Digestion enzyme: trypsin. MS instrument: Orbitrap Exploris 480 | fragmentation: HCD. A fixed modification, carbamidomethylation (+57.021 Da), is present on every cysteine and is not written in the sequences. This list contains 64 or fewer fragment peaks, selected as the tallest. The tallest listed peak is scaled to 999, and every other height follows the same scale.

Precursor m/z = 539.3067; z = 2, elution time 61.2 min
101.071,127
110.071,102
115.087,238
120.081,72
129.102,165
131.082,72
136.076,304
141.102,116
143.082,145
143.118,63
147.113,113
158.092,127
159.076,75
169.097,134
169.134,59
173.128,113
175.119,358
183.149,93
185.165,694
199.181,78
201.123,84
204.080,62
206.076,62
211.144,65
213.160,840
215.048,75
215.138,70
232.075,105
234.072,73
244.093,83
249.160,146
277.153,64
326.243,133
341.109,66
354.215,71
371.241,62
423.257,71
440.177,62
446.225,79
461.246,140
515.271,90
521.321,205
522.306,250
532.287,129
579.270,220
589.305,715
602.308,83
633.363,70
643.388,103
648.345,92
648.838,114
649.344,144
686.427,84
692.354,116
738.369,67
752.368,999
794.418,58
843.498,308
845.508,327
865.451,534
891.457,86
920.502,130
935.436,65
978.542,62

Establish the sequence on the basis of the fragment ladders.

The neutral mass of the precursor (m/z 539.3067, 2+) is 1076.599 Da.

y series from the C-terminal end, starting value H2O + H+ (19.018):
y1 175.119: +156.101 = R
y? 461.246: +286.127 = a stretch that the mass alone does not identify
y? 532.287: +71.041 = A
y? 589.305: +57.018 = G
y? 752.368: +163.063 = Y
y? 865.451: +113.083 = L/I
y? 978.542: +113.091 = L/I
Difference between MH+ and the last y ion: 99.06 = V

b series, read from the N-terminus, starting from a proton (1.007):
b2 213.160: +212.153 = a mass that would fit L/I + V
b3 326.243: +113.083 = L/I

That gives VLLYGA[286.127 Da]R; these steps do not settle the rest. Mass does not tell L from I, so L stands for either.

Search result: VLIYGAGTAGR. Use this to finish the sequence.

Gap 286.127 -> GTAG (286.128)
Whole peptide: calculated 1076.598 Da, measured 1076.599.

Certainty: 0.99
Ions assigned:
ion	m/z
internal GT-CO	131.08
Imm-Y	136.08
y1-NH3	158.09
internal GT	159.08
y1	175.12
a2	185.17
b2	213.16
internal IY-CO	249.16
internal IY	277.15
b3	326.24
y5	461.25
y6	532.29
y7	589.31
y8	752.37
y9	865.45
y10	978.54